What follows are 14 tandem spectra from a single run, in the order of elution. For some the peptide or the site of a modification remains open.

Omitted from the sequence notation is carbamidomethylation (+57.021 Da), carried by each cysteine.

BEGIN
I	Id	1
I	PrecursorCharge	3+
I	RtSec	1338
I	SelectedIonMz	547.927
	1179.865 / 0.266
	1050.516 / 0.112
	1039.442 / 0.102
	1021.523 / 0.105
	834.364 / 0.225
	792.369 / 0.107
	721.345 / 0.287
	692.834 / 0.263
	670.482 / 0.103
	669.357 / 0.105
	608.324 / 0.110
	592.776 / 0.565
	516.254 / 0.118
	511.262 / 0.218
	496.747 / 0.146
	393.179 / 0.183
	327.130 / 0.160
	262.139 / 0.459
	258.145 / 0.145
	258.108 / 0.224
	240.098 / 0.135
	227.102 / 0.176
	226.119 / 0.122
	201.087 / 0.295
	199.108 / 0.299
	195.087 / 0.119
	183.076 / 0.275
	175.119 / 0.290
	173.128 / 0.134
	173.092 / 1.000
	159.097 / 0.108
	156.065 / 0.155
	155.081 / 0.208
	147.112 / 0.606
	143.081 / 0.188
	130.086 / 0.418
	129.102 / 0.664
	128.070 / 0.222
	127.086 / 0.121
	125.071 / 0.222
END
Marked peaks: 147.112 is y(1) +K, 262.139 is y(2) +D, 393.179 is y(3) +M, 834.364 is y(7), 592.776 is y(10)^2+ +GHR, 692.834 is y(12)^2+ +SL, 721.345 is y(13)^2+ +G, 201.087 is b(2) +(+26.02)-SS, 258.108 is b(3) +G, 496.747 is b(10)^2+, 129.102 is y(1)-H2O, 130.086 is y(1)-NH3, 183.076 is b(2)-H2O, 240.098 is b(3)-H2O, 327.130 is b(4)-H2O, 173.092 is a(2), 195.087 is internal GH, 258.145 is internal GSL
Best candidate: (+26.02)-SSGSLGHRPSQEMDK
Chance of being right: 0.90
Modified residues: an acetaldehyde adduct on the N-terminus
Protein: Centrosomal protein of 170 kDa (CEP170, Q5SW79)
Observed mass: 1640.759 Da

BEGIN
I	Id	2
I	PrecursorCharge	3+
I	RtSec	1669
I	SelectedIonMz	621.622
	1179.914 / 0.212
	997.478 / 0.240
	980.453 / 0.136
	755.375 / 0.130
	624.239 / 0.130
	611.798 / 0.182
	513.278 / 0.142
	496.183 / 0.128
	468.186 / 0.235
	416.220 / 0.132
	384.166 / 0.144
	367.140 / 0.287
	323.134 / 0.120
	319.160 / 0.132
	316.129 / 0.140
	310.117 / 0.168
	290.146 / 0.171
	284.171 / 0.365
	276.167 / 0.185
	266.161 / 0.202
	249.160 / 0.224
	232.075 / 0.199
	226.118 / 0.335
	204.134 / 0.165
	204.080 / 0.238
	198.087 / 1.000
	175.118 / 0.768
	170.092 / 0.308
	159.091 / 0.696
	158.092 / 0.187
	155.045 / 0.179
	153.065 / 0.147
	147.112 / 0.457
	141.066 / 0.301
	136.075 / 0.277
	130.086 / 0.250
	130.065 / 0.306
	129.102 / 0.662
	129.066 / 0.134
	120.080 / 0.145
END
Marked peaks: 147.112 is y(1) +K, 284.171 is y(2) +H, 513.278 is y(4) +TQ, 755.375 is y(6) +NQ, 997.478 is y(8) +NQ, 611.798 is y(10)^2+ +PQ, 198.087 is b(2) +(+26.02)-GN, 384.166 is b(3) +W, 129.102 is y(1)-H2O, 130.086 is y(1)-NH3, 266.161 is y(2)-H2O, 980.453 is y(8)-NH3, 367.140 is b(3)-NH3, 496.183 is b(4)-NH3, 624.239 is b(5)-NH3, 170.092 is a(2), 226.118 is internal QP, 316.129 is internal WE, 159.091 is Imm-W
Best candidate: (+26.02)-GNWEQPQNQNQTQHK
Chance of being right: 0.80
Observed mass: 1861.844 Da

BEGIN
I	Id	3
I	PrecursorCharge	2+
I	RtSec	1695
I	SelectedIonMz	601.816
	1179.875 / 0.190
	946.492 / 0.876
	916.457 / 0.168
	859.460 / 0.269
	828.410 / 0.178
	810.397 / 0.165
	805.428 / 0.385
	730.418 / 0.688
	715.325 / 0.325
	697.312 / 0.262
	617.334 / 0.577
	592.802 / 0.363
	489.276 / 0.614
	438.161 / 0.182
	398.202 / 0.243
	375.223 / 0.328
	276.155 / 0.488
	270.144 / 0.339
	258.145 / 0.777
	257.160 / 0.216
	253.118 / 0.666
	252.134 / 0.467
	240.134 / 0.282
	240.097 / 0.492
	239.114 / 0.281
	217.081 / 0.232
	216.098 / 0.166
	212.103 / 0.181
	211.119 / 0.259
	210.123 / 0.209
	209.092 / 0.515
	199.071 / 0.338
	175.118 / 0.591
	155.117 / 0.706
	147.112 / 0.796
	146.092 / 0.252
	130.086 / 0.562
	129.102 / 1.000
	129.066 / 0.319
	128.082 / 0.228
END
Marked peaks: 147.112 is y(1) +K, 276.155 is y(2) +E, 375.223 is y(3) +V, 805.428 is y(7), 270.144 is b(2) +(+26.02)-DK, 398.202 is b(3) +Q, 715.325 is b(6) +TES, 828.410 is b(7) +L, 129.102 is y(1)-H2O, 130.086 is y(1)-NH3, 258.145 is y(2)-H2O, 916.457 is y(8)-NH3, 252.134 is b(2)-H2O, 253.118 is b(2)-NH3, 697.312 is b(6)-H2O, 810.397 is b(7)-H2O, 199.071 is internal ES-H2O, 217.081 is internal ES, 257.160 is internal KQ
Best candidate: (+26.02)-DKQTESLVEK
Chance of being right: 0.85
Modified residues: an acetaldehyde adduct on the N-terminus
Protein: Condensin complex subunit 1 (NCAPD2, Q15021)
Observed mass: 1201.617 Da

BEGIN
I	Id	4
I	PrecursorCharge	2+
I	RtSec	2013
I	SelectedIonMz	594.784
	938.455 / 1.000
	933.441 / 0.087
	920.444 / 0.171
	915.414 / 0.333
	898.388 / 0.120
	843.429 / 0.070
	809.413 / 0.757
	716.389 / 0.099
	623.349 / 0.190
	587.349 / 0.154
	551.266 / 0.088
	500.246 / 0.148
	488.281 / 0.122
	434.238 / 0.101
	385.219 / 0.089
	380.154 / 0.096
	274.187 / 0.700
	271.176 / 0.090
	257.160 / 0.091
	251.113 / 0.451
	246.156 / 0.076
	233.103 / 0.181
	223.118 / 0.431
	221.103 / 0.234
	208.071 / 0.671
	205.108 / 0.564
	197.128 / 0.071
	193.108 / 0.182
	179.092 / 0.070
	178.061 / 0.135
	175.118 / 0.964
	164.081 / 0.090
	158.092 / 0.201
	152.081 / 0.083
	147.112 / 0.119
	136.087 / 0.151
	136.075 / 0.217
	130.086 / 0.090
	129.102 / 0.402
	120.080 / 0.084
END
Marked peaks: 175.118 is y(1) +R, 623.349 is y(5), 809.413 is y(7) +GE, 938.455 is y(8) +E, 251.113 is b(2) +(+26.02)-SH, 380.154 is b(3) +E, 158.092 is y(1)-NH3, 271.176 is y(2)-NH3, 434.238 is y(3)-NH3, 920.444 is y(8)-H2O, 233.103 is b(2)-H2O, 223.118 is a(2), 136.075 is Imm-Y
Best candidate: (+26.02)-SHEGETAYIR
Chance of being right: 0.35
Observed mass: 1187.553 Da

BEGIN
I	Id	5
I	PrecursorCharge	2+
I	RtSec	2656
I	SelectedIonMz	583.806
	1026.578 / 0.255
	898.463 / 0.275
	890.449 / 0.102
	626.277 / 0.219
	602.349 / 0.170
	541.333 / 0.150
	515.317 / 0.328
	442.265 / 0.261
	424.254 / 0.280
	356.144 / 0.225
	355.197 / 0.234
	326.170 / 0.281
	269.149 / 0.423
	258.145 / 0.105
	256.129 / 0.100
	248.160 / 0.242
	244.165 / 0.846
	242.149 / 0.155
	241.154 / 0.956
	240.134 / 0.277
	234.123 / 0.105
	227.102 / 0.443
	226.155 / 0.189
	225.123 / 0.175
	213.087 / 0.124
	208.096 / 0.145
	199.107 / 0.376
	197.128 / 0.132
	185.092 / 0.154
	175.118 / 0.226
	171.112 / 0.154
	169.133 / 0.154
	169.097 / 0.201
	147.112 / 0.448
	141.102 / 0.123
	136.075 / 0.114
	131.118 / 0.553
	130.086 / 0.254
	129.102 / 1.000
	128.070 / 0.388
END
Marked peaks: 147.112 is y(1) +K, 244.165 is y(2) +P, 442.265 is y(4) +PT, 541.333 is y(5) +V, 898.463 is y(9), 269.149 is b(2) +(+26.02)-LE, 326.170 is b(3) +G, 626.277 is b(6) +QGD, 129.102 is y(1)-H2O, 130.086 is y(1)-NH3, 226.155 is y(2)-H2O, 424.254 is y(4)-H2O, 241.154 is a(2)
Best candidate: (+26.02)-LEGQGDVPTPK
Chance of being right: 0.90
Modified residues: an acetaldehyde adduct on the N-terminus
Protein: Protein SGT1 homolog (SUGT1, Q9Y2Z0)
Observed mass: 1165.597 Da

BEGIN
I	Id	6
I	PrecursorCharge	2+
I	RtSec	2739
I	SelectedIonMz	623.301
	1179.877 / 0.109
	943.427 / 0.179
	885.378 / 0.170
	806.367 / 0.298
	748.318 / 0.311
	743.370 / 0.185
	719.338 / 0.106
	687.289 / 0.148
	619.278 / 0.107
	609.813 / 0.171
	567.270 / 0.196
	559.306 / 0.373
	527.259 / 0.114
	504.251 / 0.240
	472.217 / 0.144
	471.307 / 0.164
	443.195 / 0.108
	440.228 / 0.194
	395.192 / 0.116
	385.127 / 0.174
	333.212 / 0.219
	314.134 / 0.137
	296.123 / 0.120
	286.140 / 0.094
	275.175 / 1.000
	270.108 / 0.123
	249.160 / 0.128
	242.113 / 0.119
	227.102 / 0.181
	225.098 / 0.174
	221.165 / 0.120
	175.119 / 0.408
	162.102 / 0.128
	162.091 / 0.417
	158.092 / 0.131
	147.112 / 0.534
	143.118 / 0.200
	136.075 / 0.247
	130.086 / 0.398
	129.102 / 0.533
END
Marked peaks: 147.112 is y(1) +K, 333.212 is y(3) +SV, 559.306 is y(5) +PE, 719.338 is y(6) +C, 806.367 is y(7) +S, 943.427 is y(8) +H, 472.217 is y(8)^2+, 440.228 is b(3) +(+26.02)-YLH, 527.259 is b(4) +S, 687.289 is b(5) +C, 129.102 is y(1)-H2O, 130.086 is y(1)-NH3, 162.091 is a(1), 275.175 is a(2), 225.098 is internal HS, 227.102 is internal PE, 296.123 is internal PES-H2O, 314.134 is internal PES, 385.127 is internal HSC, 136.075 is Imm-Y
Best candidate: (+26.02)-YLHSCPESVK
Chance of being right: 0.85
Modified residues: an acetaldehyde adduct on the N-terminus
Protein: 5'-nucleotidase domain-containing protein 1 (NT5DC1, Q5TFE4)
Observed mass: 1244.587 Da

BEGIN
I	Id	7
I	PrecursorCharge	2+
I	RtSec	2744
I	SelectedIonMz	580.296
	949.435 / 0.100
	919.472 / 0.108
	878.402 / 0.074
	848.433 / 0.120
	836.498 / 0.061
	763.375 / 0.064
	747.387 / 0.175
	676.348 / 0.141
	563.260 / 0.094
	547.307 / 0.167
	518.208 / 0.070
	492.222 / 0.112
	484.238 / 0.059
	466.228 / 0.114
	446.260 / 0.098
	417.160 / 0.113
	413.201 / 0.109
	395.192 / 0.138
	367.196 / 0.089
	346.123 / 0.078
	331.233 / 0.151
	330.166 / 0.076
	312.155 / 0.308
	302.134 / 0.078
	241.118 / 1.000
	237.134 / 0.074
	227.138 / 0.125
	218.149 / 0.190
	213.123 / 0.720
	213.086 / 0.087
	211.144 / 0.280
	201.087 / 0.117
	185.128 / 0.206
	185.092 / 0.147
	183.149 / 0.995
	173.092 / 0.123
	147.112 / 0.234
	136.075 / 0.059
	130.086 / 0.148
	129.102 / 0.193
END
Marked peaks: 147.112 is y(1) +K, 218.149 is y(2) +A, 331.233 is y(3) +L, 446.260 is y(4) +D, 547.307 is y(5) +T, 676.348 is y(6) +E, 747.387 is y(7) +A, 848.433 is y(8) +T, 919.472 is y(9) +A, 241.118 is b(2) +(+26.02)-VD, 312.155 is b(3) +A, 413.201 is b(4) +T, 484.238 is b(5) +A, 129.102 is y(1)-H2O, 130.086 is y(1)-NH3, 330.166 is y(6)-NH3^2+, 395.192 is b(4)-H2O, 466.228 is b(5)-H2O, 213.123 is a(2), 173.092 is internal AT, 185.128 is internal LA, 201.087 is internal AE, 302.134 is internal TAE, 346.123 is internal ETD, 417.160 is internal AETD
Best candidate: (+26.02)-VDATAETDLAK
Chance of being right: 0.90
Modified residues: an acetaldehyde adduct on the N-terminus
Protein: Protein disulfide-isomerase A4 (PDIA4, P13667)
Observed mass: 1158.577 Da

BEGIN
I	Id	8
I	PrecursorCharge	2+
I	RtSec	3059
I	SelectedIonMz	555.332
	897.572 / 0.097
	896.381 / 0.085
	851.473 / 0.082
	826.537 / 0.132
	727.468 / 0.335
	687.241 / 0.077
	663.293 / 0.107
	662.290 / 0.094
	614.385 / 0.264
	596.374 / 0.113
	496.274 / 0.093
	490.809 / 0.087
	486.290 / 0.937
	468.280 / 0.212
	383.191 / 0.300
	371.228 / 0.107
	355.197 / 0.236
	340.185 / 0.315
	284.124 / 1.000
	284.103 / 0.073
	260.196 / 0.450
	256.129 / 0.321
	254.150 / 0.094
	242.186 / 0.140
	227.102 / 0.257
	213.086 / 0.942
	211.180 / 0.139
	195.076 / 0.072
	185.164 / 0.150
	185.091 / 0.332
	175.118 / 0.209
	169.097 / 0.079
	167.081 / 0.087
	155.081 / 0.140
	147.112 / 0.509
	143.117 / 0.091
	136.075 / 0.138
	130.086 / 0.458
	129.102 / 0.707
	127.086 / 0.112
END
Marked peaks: 147.112 is y(1) +K, 260.196 is y(2) +L, 486.290 is y(4) +PE, 614.385 is y(5) +K, 727.468 is y(6) +L, 826.537 is y(7) +V, 897.572 is y(8) +A, 213.086 is b(2) +(+26.02)-EG, 284.124 is b(3) +A, 383.191 is b(4) +V, 496.274 is b(5) +L, 129.102 is y(1)-H2O, 130.086 is y(1)-NH3, 242.186 is y(2)-H2O, 371.228 is y(3)-H2O, 468.280 is y(4)-H2O, 596.374 is y(5)-H2O, 195.076 is b(2)-H2O, 185.091 is a(2), 256.129 is a(3), 355.197 is a(4), 227.102 is internal PE, 340.185 is internal PEL
Best candidate: (+26.02)-EGAVLKPELK
Chance of being right: 0.85
Modified residues: an acetaldehyde adduct on the N-terminus
Protein: Proteasome adapter and scaffold protein ECM29 (ECPAS, Q5VYK3)
Observed mass: 1108.649 Da

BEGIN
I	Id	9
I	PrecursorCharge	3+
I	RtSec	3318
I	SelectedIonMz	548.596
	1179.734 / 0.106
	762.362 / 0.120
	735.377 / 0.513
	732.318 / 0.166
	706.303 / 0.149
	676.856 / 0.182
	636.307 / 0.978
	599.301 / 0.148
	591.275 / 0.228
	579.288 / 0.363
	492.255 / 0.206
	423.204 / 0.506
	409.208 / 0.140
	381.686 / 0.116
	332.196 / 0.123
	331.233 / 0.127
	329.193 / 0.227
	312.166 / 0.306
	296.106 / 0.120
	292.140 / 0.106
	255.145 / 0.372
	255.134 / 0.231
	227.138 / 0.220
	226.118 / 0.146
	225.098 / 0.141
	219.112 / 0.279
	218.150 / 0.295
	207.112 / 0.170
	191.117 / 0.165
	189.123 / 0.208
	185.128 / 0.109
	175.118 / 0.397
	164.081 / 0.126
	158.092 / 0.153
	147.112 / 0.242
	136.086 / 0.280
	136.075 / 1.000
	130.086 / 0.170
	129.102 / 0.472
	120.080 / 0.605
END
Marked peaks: 175.118 is y(1) +R, 329.193 is y(3) +GP, 492.255 is y(4) +Y, 579.288 is y(5) +S, 636.307 is y(6) +G, 735.377 is y(7) +V, 255.134 is b(2) +(+26.02)-ID, 599.301 is b(5) +KTD, 762.362 is b(6) +Y, 381.686 is b(6)^2+, 158.092 is y(1)-NH3, 255.145 is y(2)-NH3, 312.166 is y(3)-NH3, 227.138 is a(2), 136.075 is Imm-Y
Best candidate: (+26.02)-IDKTDYM(+15.99)VGSYGPR
Chance of being right: 0.85
Modified residues: an acetaldehyde adduct on the N-terminus and oxidation on M7
Protein: Rho GDP-dissociation inhibitor 1 (ARHGDIA, P52565)
Observed mass: 1642.766 Da

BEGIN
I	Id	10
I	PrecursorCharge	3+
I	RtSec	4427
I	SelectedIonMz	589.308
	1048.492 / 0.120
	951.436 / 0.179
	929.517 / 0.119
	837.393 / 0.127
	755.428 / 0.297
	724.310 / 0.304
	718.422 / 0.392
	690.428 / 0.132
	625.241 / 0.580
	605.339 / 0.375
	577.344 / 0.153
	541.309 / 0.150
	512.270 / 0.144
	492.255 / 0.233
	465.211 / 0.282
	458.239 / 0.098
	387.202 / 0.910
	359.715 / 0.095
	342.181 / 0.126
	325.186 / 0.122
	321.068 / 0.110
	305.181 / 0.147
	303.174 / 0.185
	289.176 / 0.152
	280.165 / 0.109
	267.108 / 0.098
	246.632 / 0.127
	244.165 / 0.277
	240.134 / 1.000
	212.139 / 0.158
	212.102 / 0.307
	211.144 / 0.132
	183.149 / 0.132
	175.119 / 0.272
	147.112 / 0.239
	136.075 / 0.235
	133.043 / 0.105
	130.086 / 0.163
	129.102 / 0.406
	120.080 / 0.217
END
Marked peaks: 147.112 is y(1) +K, 305.181 is y(3) +SA, 465.211 is y(4) +C, 625.241 is y(5) +C, 724.310 is y(6) +V, 837.393 is y(7) +L, 951.436 is y(8) +N, 1048.492 is y(9) +P, 492.255 is b(4), 246.632 is b(4)^2+, 605.339 is b(5) +I, 303.174 is b(5)^2+, 718.422 is b(6) +L, 359.715 is b(6)^2+, 929.517 is b(8) +PN, 129.102 is y(1)-H2O, 130.086 is y(1)-NH3, 577.344 is a(5), 690.428 is a(6), 325.186 is internal LPN, 133.043 is Imm-C(cam)
Best candidate: (+26.02)-KAHEILPNLVCCSAK
Chance of being right: 0.80
Observed mass: 1764.902 Da

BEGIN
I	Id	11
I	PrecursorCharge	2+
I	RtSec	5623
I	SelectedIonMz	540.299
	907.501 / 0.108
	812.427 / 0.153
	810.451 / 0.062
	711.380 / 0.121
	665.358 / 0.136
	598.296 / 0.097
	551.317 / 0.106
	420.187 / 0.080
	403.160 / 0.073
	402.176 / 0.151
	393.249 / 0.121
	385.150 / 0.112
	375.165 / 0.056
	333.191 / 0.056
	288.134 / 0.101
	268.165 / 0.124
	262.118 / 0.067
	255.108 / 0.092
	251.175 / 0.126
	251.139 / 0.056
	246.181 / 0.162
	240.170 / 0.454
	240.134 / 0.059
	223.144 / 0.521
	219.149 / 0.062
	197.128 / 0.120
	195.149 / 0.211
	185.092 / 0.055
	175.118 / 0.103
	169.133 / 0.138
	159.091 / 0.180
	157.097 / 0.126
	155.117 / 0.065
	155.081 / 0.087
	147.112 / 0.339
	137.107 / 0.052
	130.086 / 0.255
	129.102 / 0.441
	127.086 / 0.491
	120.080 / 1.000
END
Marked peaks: 147.112 is y(1) +K, 246.181 is y(2) +V, 393.249 is y(3) +F, 551.317 is y(5) +GT, 665.358 is y(6) +N, 812.427 is y(7) +F, 155.081 is b(1) +(+26.02)-Q, 268.165 is b(2) +I, 129.102 is y(1)-H2O, 130.086 is y(1)-NH3, 907.501 is y(8)-H2O, 251.139 is b(2)-NH3, 127.086 is a(1), 240.170 is a(2), 262.118 is internal FN, 420.187 is internal FNGT, 120.080 is Imm-F
Best candidate: (+26.02)-QIFNGTFVK
Chance of being right: 0.90
Modified residues: an acetaldehyde adduct on the N-terminus
Protein: Large ribosomal subunit protein uL30 (RPL7, P18124)
Observed mass: 1078.583 Da

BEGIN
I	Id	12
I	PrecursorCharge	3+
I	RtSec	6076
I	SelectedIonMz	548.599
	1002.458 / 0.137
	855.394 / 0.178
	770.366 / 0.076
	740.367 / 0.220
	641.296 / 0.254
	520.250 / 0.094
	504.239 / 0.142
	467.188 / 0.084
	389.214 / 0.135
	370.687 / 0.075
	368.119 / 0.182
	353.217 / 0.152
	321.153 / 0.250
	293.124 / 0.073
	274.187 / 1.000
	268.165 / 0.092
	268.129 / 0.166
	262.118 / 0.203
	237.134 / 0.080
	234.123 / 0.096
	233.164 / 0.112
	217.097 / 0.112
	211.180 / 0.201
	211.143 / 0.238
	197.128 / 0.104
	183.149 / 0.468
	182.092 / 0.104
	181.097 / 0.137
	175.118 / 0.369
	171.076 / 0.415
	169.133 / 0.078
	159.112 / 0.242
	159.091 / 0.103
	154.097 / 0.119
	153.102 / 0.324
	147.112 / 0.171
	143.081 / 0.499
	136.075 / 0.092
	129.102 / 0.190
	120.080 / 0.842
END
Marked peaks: 175.118 is y(1) +R, 274.187 is y(2) +V, 389.214 is y(3) +D, 504.239 is y(4) +D, 641.296 is y(5) +H, 321.153 is y(5)^2+, 740.367 is y(6) +V, 370.687 is y(6)^2+, 855.394 is y(7) +D, 1002.458 is y(8) +F, 171.076 is b(2) +(+26.02)-SG, 268.129 is b(3) +P, 143.081 is a(2), 183.149 is internal PL-CO, 211.143 is internal PL, 234.123 is internal FN-CO, 237.134 is internal VH, 262.118 is internal FN, 268.165 is internal GPL, 368.119 is internal HDD, 467.188 is internal DVHD, 120.080 is Imm-F
Best candidate: (+26.02)-SGPLFNFDVHDDVR
Chance of being right: 0.85
Modified residues: an acetaldehyde adduct on the N-terminus
Protein: Protein FAM50A (FAM50A, Q14320)
Observed mass: 1642.775 Da

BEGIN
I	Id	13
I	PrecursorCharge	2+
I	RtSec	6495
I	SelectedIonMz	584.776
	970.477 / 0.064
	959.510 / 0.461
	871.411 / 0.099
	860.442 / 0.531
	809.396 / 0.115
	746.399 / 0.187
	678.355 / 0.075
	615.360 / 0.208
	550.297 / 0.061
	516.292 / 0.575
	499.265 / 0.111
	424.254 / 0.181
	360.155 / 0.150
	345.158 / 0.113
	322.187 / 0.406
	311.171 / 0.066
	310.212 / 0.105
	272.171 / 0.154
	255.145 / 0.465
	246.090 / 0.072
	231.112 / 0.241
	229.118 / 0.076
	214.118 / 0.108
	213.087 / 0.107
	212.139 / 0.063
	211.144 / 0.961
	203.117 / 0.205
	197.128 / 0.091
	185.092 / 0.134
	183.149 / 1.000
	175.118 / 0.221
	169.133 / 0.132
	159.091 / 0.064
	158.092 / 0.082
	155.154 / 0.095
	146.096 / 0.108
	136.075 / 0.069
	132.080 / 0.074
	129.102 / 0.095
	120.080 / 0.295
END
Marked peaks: 175.118 is y(1) +R, 322.187 is y(2) +F, 550.297 is y(4) +LD, 678.355 is y(5) +Q, 809.396 is y(6) +M, 231.112 is b(2) +(+26.02)-FG, 360.155 is b(3) +E, 158.092 is y(1)-NH3, 146.096 is a(1), 203.117 is a(2), 120.080 is Imm-F
Best candidate: (+26.02)-FGEMQLDFR
Chance of being right: 0.85
Modified residues: an acetaldehyde adduct on the N-terminus
Protein: Dolichyl-diphosphooligosaccharide--protein glycosyltransferase subunit STT3B (STT3B, Q8TCJ2)
Observed mass: 1167.537 Da

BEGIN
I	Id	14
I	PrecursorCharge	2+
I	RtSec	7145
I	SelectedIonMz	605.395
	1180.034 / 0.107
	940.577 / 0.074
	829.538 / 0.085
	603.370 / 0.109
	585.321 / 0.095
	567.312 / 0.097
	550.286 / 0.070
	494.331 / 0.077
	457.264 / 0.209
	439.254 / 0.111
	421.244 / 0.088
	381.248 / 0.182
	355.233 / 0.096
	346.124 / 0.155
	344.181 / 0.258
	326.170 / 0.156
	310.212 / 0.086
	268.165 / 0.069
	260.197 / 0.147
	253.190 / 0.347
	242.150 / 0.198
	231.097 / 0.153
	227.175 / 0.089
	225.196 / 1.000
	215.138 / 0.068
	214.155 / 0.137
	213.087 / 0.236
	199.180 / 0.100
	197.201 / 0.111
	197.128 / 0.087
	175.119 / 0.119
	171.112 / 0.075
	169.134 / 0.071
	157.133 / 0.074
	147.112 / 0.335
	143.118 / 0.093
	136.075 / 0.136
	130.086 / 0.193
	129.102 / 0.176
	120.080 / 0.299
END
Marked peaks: 147.112 is y(1) +K, 260.197 is y(2) +I, 603.370 is y(5) +TEL, 829.538 is y(7) +II, 253.190 is b(2) +(+26.02)-IL, 381.248 is b(3) +Q, 494.331 is b(4) +I, 129.102 is y(1)-H2O, 130.086 is y(1)-NH3, 940.577 is y(8)-NH3, 225.196 is a(2), 197.128 is internal IT-H2O, 199.180 is internal II-CO, 213.087 is internal TE-H2O, 214.155 is internal LQ-CO, 215.138 is internal IT, 227.175 is internal II, 231.097 is internal TE, 242.150 is internal LQ, 326.170 is internal ITE-H2O, 344.181 is internal ITE, 355.233 is internal LQI, 457.264 is internal IITE
Best candidate: (+26.02)-ILQIITELIK
Chance of being right: 0.85
Modified residues: an acetaldehyde adduct on the N-terminus
Protein: ATP-dependent RNA helicase DHX29 (DHX29, Q7Z478)
Observed mass: 1208.775 Da

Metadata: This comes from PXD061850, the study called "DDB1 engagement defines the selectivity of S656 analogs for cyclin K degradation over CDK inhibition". Sample organism: Homo sapiens. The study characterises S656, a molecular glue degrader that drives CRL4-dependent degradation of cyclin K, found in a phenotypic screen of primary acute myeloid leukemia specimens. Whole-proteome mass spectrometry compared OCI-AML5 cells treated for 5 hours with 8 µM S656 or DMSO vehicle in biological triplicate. Experimental condition: strain: OCI-AML5; material: cells. Protease: trypsin. MS2 spectra: HCD, acquired on Q Exactive HF.